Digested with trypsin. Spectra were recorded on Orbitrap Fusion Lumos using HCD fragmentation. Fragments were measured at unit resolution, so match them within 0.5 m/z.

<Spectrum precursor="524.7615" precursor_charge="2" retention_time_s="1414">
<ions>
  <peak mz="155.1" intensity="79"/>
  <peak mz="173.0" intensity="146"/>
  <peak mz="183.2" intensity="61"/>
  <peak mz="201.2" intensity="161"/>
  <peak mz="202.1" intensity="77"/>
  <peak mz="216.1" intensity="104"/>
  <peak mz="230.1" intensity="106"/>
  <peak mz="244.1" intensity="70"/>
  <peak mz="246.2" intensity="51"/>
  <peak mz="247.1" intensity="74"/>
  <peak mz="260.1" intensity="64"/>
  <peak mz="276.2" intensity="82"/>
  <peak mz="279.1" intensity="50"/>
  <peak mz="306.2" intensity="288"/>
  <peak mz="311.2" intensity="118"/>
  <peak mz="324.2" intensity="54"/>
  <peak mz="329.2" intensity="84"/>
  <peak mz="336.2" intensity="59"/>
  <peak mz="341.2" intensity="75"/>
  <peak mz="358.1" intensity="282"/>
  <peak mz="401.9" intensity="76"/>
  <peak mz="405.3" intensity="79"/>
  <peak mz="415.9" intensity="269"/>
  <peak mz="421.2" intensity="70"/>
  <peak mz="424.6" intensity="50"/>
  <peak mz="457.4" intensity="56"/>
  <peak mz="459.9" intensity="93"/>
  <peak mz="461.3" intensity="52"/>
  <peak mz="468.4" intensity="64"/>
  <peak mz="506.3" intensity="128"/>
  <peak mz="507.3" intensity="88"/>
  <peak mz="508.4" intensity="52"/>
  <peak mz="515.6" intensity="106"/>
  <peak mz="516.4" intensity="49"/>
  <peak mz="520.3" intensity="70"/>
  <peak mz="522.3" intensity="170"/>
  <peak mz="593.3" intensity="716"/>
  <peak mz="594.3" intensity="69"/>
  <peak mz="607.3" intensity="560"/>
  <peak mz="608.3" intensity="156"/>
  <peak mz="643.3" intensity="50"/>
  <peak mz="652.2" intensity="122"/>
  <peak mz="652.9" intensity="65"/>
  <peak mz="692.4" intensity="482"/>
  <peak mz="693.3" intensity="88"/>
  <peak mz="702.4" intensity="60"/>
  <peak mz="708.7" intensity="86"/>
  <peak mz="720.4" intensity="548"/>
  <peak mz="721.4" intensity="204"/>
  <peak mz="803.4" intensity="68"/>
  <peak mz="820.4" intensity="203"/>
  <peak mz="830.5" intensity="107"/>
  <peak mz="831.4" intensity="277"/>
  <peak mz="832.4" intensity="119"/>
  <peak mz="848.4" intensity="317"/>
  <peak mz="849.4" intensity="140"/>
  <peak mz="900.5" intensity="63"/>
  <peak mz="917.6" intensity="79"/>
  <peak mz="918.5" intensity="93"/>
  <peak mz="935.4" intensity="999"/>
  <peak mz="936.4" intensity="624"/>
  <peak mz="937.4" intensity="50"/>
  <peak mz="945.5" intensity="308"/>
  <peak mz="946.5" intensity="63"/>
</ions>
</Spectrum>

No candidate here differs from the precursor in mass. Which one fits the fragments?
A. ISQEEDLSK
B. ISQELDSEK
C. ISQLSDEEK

C
Matching b and y ions: 8 for A, 8 for B and 12 for C.

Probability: 99%
Fragment annotation: 276.2: y2+; 405.3: y3+; 520.3: y4+; 607.3: y5+; 720.4: y6+; 848.4: y7+; 935.4: y8+; 468.4: y8++; 201.2: b2+; 329.2: b3+; 702.4: y6-H2O+; 830.5: y7-H2O+; 831.4: y7-NH3+; 415.9: y7-H2O++; 917.6: y8-H2O+; 918.5: y8-NH3+; 183.2: b2-H2O+; 311.2: b3-H2O+; 173.0: a2+; 608.3: y5+ M+1; 721.4: y6+ M+1; 832.4: y7-NH3+ M+1; 849.4: y7+ M+1; 936.4: y8+ M+1